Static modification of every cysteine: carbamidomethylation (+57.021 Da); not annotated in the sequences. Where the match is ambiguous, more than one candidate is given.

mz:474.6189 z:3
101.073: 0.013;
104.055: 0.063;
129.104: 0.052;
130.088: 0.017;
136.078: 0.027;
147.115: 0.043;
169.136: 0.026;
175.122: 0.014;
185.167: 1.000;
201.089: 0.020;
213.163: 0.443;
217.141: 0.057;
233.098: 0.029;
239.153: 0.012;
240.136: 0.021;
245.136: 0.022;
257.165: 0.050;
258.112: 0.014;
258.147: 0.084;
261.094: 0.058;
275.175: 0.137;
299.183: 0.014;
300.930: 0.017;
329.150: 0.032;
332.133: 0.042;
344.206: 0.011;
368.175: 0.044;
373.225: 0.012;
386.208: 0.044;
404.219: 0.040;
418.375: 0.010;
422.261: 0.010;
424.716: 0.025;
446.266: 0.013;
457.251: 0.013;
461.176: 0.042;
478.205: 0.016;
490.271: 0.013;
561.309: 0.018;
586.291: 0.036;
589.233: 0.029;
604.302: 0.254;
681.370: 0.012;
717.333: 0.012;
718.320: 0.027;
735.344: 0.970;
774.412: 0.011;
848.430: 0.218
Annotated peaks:
101.073,imm(Q)
129.104,y1-18
130.088,y1-17
147.115,y1
257.165,y3-18
258.147,y3-17
275.175,y3
373.225,b7-17^2
386.208,y4-17
422.261,b8-18^2
490.271,y5
561.309,y6
774.412,y8
ID: KVGHIINVASQAGK (confidence 90%)
Elemental formula: C62H108N20O18; Explained intensity: 12%; Cleavages seen: 5 of 13; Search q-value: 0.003; Protein's organism: Carnobacterium maltaromaticum

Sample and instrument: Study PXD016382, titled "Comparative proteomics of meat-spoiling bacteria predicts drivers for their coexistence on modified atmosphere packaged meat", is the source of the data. The enzyme used for digestion was trypsin. Fragment spectra were generated by HCD and measured on Q Exactive HF-X.